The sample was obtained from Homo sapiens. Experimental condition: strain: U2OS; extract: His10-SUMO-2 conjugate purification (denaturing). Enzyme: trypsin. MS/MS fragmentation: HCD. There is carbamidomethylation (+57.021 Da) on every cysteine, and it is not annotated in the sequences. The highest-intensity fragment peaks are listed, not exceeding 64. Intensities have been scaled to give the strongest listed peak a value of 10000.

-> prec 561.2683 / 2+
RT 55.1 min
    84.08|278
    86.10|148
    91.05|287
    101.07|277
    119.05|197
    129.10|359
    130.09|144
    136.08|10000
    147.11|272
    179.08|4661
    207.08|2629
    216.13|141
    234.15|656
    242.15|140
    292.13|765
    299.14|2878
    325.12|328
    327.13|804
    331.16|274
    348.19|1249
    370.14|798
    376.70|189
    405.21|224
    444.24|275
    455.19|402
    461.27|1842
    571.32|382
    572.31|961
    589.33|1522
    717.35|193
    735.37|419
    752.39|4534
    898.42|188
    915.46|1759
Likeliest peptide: (carb)-YYYQLNSK
Estimated probability: 99%
PTMs: carbamylation on the N-terminus
Molecular formula: C52H72N12O16
Theoretical neutral mass: 1120.5189 Da
From protein: E3 SUMO-protein ligase CBX4 (CBX4, O00257)
Taxon: Homo sapiens
Observed mass: 1120.522 Da
Peaks accounted for: 147.11: y1 +K; 234.15: y2 +S; 348.19: y3 +N; 461.27: y4 +L; 589.33: y5 +Q; 752.39: y6 +Y; 376.70: y6 2+; 915.46: y7 +Y; 207.08: b1 +(carb)-Y; 370.14: b2 +Y; 129.10: y1-H2O; 130.09: y1-NH3; 216.13: y2-H2O; 331.16: y3-NH3; 444.24: y4-NH3; 571.32: y5-H2O; 572.31: y5-NH3; 735.37: y6-NH3; 898.42: y7-NH3; 179.08: a1; 242.15: int. QL; 292.13: int. YQ; 299.14: int. YY-CO; 327.13: int. YY; 405.21: int. YQL; 455.19: int. YYQ; 84.08: immonium K-NH3; 86.10: immonium L/I; 101.07: immonium Q; 136.08: immonium Y